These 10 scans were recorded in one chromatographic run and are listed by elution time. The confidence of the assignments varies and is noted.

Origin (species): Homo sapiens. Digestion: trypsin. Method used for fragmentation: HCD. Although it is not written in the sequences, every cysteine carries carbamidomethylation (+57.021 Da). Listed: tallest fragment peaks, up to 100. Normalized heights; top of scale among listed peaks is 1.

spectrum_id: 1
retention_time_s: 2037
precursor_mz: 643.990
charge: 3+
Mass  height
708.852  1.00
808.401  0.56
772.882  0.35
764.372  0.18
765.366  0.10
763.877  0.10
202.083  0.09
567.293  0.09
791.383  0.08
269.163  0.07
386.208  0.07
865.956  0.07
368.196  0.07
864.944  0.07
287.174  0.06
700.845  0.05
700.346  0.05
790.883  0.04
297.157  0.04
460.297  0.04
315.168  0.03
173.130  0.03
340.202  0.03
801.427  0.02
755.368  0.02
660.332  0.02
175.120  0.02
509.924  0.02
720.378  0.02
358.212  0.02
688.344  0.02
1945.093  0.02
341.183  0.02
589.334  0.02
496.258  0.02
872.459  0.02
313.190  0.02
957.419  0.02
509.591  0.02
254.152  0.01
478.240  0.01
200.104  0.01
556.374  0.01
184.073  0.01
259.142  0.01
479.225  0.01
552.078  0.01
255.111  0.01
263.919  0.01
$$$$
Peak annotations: y1 175.120, y4 460.297, y5 589.334, y6 720.378, y9^2 567.293, y11^2 660.332, y12^2 708.852, y13^2 772.882, y14^2 808.401, y15^2 864.944, b3 202.083, b4 315.168, b5 386.208, y2-NH3 259.142, y12-NH3^2 700.346, y13-H2O^2 763.877, y13-NH3^2 764.372, b3-H2O 184.073, b4-H2O 297.157, b5-H2O 368.196, b6-H2O 496.258, a4 287.174, a5 358.212, internal AQ 200.104, internal LAQ 313.190, y12-NH3^2+i 700.845
Sequence: GGSLAQPADRQ(deam)QMEALTR (confidence 0.55) or GGSLAQPADRQQ(deam)MEALTR (confidence 0.45)
These differ only in where the modification sits.
Protein's organism: Homo sapiens

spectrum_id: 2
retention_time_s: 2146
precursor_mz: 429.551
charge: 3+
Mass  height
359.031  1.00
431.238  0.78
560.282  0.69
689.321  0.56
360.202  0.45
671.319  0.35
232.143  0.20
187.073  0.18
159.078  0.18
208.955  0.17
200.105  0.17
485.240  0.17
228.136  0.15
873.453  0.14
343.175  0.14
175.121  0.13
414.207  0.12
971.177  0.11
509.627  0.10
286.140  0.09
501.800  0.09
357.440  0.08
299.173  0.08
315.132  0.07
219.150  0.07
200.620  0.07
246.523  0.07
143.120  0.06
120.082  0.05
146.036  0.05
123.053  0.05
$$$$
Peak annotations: y1 175.121, y2 232.143, y3 360.202, y4 431.238, y5 560.282, y6 689.321, y8 873.453, b2 187.073, b3 286.140, b5 485.240, y3-NH3 343.175, y4-NH3 414.207, y6-H2O 671.319, a2 159.078, internal QA 200.105, internal VQ 228.136, internal AVQ 299.173
Sequence: DAVQALQ(deam)EAQGR (confidence 0.99)
Formula: C52H87N17O21
Bond coverage: 10 of 11
Protein's organism: Homo sapiens

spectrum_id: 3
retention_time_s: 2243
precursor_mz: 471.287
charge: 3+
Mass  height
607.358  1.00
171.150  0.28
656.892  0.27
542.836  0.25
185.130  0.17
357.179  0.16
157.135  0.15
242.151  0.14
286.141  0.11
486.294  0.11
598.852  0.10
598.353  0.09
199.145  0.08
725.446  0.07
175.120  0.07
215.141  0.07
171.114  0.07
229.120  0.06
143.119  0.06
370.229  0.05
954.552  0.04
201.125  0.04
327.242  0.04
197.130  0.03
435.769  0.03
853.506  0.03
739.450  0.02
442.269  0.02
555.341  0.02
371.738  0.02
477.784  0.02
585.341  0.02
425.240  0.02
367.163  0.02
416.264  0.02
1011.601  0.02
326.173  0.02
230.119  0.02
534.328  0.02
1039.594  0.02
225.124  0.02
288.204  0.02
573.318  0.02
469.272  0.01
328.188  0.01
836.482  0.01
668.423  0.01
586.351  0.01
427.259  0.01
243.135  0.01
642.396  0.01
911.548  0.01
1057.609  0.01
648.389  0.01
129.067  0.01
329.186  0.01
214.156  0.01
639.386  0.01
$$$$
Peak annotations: y1 175.120, y2 288.204, y3 416.264, y6^2 371.738, y7^2 435.769, y8^2 486.294, y9^2 542.836, y10^2 607.358, y11^2 656.892, b2 199.145, b3 328.188, y4-NH3 555.341, y5-NH3 668.423, y6-NH3 725.446, y7-NH3 853.506, y7-NH3^2 427.259, y8-NH3 954.552, y8-NH3^2 477.784, y9-NH3^2 534.328, y10-H2O^2 598.353, a2 171.150, internal GL-CO 143.119, internal GL 171.114, internal LT-H2O 197.130, internal VE-CO 201.125, internal QL-CO 214.156, internal LT 215.141, internal EL-H2O 225.124, internal VE 229.120, internal QL 242.151, internal EL 243.135, y10-H2O^2+i 598.852
Sequence: VVELTQGLRQLR (confidence 0.99)
Formula: C61H110N20O18
Bond coverage: 9 of 11
Protein's organism: Homo sapiens

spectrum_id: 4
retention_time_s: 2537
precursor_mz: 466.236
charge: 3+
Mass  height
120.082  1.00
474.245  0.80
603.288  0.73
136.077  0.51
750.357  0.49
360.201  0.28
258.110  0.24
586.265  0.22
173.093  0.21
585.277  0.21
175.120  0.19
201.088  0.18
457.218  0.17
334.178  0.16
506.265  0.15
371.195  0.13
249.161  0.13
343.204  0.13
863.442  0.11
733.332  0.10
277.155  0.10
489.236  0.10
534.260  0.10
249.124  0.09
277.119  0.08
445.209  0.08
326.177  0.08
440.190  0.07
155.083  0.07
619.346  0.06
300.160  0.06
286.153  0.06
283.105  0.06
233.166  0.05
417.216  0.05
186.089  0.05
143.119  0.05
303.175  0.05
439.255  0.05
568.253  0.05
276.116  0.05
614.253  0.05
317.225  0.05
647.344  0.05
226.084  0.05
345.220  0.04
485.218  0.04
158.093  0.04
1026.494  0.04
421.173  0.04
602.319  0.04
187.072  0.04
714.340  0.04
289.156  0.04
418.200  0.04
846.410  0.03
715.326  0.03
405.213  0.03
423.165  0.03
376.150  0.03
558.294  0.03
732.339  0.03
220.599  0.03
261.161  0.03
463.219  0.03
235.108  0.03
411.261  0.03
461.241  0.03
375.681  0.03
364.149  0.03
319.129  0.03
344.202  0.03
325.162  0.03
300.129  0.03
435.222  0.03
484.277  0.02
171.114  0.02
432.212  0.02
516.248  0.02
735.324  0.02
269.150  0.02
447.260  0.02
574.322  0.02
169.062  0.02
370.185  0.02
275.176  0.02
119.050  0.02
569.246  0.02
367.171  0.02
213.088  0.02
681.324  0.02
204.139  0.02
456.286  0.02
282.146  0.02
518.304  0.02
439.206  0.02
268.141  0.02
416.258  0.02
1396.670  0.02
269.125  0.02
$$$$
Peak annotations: y1 175.120, y3 360.201, y4 474.245, y5 603.288, y6 750.357, y6^2 375.681, y7 863.442, b2 201.088, b3 258.110, b4 371.195, b5 534.260, b6 647.344, y1-NH3 158.093, y2-NH3 286.153, y4-NH3 457.218, y5-H2O 585.277, y5-NH3 586.265, y6-H2O 732.339, y6-NH3 733.332, y6-NH3^2 367.171, y7-NH3 846.410, b5-H2O 516.248, a2 173.093, a5 506.265, a6 619.346, internal GL-CO 143.119, internal EG-H2O 169.062, internal GL 171.114, internal GQ 186.089, internal EG 187.072, internal LF-CO 233.166, internal FE-CO 249.124, internal LY-CO 249.161, internal LF 261.161, internal FE 277.119, internal LY 277.155, internal EGL-H2O 282.146, internal NGQ 300.129, internal EGL 300.160, internal GLY 334.178, internal GLYL 447.260, internal EGLY 463.219, immonium F 120.082, immonium Y 136.077
Sequence: AEGLYLFENGQR (confidence 0.99)
Formula: C62H93N17O20
Bond coverage: 9 of 11
Protein's organism: Homo sapiens

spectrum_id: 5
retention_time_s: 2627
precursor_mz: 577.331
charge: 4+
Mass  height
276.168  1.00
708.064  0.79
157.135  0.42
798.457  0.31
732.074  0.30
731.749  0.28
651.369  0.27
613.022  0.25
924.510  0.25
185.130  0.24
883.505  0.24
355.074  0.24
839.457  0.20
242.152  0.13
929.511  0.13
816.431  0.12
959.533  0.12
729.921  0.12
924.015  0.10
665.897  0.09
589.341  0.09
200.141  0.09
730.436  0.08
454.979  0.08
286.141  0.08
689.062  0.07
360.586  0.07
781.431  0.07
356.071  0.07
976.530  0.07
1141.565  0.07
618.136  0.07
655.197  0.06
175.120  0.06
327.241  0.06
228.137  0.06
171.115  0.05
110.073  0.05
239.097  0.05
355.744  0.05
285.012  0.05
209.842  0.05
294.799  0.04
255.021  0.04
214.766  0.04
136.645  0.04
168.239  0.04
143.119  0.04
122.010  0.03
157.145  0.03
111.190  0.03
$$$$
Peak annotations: y1 175.120, y2 276.168, y11^2 665.897, y12^2 729.921, y13^2 798.457, y15^2 883.505, y15^3 589.341, y16^3 613.022, y17^3 651.369, y18^3 689.062, y19^3 708.064, y20^3 731.749, b2 185.130, b3 242.152, b10 976.530, a2 157.135, internal GL-CO 143.119, internal GL 171.115, internal GLD 286.141, immonium H 110.073
Sequence: LAGLDAGLHQLHVRLHALDTR (confidence 0.99)
Formula: C101H168N34O28
Bond coverage: 11 of 20
Protein's organism: Homo sapiens

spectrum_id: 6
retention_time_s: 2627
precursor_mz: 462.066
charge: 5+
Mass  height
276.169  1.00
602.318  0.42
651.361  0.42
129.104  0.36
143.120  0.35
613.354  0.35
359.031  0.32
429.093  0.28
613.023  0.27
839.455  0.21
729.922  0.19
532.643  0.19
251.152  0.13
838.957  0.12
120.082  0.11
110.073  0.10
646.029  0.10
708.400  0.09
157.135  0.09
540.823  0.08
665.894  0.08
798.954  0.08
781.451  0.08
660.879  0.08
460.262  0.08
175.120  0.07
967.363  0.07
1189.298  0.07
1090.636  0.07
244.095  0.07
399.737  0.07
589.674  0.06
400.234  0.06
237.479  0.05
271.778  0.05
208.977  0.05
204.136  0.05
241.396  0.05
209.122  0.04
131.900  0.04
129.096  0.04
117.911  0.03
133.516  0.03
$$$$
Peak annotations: y1 175.120, y2 276.169, y9^2 540.823, y11^2 665.894, y12^2 729.922, y13^3 532.643, y16^3 613.023, y17^3 651.361, a2 157.135, internal DAG 244.095, immonium H 110.073, y16^3+i 613.354
Sequence: LAGLDAGLHQLHVRLHALDTR (confidence 0.90)
Formula: C101H168N34O28
Bond coverage: 8 of 20
Protein's organism: Homo sapiens

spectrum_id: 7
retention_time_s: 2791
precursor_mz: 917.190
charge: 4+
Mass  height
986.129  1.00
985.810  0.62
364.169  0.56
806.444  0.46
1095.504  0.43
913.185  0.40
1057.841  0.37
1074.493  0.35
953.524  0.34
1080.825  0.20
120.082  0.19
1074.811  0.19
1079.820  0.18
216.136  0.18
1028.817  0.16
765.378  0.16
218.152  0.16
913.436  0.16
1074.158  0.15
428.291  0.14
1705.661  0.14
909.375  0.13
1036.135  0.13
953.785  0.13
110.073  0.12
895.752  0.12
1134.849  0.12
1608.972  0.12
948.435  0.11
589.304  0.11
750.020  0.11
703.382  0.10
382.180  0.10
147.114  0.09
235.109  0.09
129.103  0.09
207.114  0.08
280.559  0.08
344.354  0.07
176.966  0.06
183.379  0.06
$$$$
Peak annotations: y1 147.114, y2 218.152, y4 428.291, y7 806.444, y8 953.524, y10^2 589.304, y26^3 985.810, b2 235.109, b3 382.180, b13^2 765.378, b25^3 953.785, b28^3 1079.820, y1-H2O 129.103, b3-H2O 364.169, a2 207.114, immonium H 110.073, immonium F 120.082
Sequence: FSFLSKPVDENHQQDGDEDSLVSHFYTNPIAK isolated at M+1 (confidence 0.85) or other (confidence 0.15)
Formula: C163H238N42O55
Bond coverage: 10 of 31
Protein's organism: Homo sapiens

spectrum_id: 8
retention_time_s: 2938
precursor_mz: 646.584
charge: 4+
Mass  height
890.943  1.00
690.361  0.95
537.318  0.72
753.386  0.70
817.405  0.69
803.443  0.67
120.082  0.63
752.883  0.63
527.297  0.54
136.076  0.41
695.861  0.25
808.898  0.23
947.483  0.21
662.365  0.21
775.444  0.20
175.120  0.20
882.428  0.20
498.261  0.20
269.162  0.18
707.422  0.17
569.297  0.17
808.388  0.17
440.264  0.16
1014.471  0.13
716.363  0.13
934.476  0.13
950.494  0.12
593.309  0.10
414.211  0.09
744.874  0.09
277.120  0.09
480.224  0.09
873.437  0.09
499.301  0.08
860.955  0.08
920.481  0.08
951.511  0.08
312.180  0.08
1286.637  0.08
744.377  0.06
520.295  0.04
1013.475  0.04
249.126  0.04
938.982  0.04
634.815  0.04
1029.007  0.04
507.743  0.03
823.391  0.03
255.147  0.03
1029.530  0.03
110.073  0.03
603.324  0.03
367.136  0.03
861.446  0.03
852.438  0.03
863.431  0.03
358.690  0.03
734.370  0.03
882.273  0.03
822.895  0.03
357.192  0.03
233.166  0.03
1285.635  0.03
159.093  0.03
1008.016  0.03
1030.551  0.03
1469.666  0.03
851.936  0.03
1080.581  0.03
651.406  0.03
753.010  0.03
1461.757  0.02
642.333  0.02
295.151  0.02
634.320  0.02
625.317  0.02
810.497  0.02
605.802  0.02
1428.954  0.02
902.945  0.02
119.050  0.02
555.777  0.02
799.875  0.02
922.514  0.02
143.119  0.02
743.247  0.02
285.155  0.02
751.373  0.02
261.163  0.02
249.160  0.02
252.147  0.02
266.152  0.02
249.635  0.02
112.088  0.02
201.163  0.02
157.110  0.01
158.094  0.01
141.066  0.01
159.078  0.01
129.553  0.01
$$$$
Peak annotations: y1 175.120, y2 312.180, y3 498.261, y3^2 249.635, y4 569.297, y4^2 285.155, y5 716.363, y5^2 358.690, y6 863.431, y9^2 603.324, y11^2 695.861, y12^2 752.883, y13^2 817.405, y14^2 890.943, y15^2 947.483, y16^2 1029.007, b3 357.192, b4 414.211, b5 527.297, b6 690.361, b7 803.443, b15^2 860.955, b16^2 934.476, b17^2 1008.016, y1-H2O 157.110, y1-NH3 158.094, y2-NH3 295.151, y12-NH3^2 744.377, y13-H2O^2 808.388, y13-NH3^2 808.898, y14-NH3^2 882.428, y15-NH3^2 938.982, b5-H2O^2 255.147, b15-H2O^2 851.936, b15-NH3^2 852.438, a5 499.301, a6 662.365, precursor-NH3^4 642.333, internal LF-CO 233.166, internal FE-CO 249.126, internal LF 261.163, internal FE 277.120, immonium H 110.073, immonium R-NH3 112.088, immonium F 120.082, immonium Y 136.076, immonium W 159.093, y12-NH3^2+i 744.874, y12^2+i 753.386
Sequence: RAEGLYLFENGQRVSFFAWHR (confidence 0.99)
Formula: C120H171N35O30
Bond coverage: 15 of 20
Protein's organism: Homo sapiens

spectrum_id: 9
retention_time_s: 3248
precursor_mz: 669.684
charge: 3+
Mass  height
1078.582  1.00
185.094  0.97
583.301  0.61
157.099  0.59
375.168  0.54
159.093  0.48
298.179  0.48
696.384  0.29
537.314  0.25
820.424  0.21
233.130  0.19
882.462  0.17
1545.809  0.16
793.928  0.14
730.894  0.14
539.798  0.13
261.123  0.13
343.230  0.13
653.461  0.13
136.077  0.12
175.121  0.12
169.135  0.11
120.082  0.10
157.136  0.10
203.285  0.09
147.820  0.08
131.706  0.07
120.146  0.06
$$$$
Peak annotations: y1 175.121, y5 583.301, y6 696.384, y7 882.462, y9 1078.582, y9^2 539.798, b2 185.094, b3 298.179, a2 157.099, internal PYN 375.168, immonium Y 136.077, immonium W 159.093
Sequence: (ac)-AALAPYNWPVWLGVHDR (confidence 0.90)
Formula: C96H135N25O23
Bond coverage: 7 of 16
Protein's organism: Homo sapiens

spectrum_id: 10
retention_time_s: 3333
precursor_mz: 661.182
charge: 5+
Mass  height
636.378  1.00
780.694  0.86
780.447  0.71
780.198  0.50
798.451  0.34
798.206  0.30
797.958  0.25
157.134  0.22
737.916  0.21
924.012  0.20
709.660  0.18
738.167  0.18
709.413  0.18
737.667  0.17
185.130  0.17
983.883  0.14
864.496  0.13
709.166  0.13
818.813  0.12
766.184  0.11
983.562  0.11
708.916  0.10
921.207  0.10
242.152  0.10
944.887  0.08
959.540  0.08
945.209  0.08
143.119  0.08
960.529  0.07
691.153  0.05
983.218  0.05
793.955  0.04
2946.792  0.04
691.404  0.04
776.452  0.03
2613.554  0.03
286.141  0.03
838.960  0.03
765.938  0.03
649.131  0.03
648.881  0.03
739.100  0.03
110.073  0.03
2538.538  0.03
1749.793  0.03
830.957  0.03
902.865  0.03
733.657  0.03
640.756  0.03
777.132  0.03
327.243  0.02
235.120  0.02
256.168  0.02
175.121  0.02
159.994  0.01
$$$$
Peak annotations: y1 175.121, y11^2 636.378, y21^3 818.813, y22^3 864.496, y24^3 921.207, y25^3 944.887, y26^3 983.218, b2 185.130, b3 242.152, b15^2 797.958, y7-H2O 798.451, a2 157.134, internal GLD 286.141, immonium H 110.073
Sequence: LAGLDAGLHQLHVRLHALDTRVVELTQGLR (confidence 0.90)
Formula: C145H245N47O41
Bond coverage: 10 of 29
Protein's organism: Homo sapiens